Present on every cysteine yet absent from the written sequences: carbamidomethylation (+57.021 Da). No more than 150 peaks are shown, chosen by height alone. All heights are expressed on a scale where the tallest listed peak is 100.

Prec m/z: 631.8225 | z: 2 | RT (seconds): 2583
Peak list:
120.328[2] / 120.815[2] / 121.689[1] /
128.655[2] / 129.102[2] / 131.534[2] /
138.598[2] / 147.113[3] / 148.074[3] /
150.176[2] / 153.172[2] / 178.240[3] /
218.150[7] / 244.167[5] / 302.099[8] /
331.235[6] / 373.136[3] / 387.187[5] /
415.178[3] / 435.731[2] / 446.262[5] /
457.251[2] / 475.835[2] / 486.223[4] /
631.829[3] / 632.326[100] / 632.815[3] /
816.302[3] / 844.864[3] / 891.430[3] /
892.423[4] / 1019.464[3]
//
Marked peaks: 147.113 = y1 +K | 244.167 = y2 +P | 486.223 = b4 | 891.430 = b7 +LYE | 1019.464 = b8 +Q | 129.102 = y1-H2O | 631.829 = precursor 2+
Matches:
* REAELYEQPK | 0.90
Mods: none; Chemical formula: C55H87N15O19; Calculated mass: 1261.6303 Da; Bonds covered: 4 of 9; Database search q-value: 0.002; Taxon: Caenorhabditis elegans; Observed mass: 1261.630 Da; Order taken from the database: R1-E4, L5-E7

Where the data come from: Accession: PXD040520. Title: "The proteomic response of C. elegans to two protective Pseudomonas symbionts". Origin (species): Caenorhabditis elegans. Cleavage enzyme: trypsin. Acquisition: HCD on Orbitrap Fusion Lumos.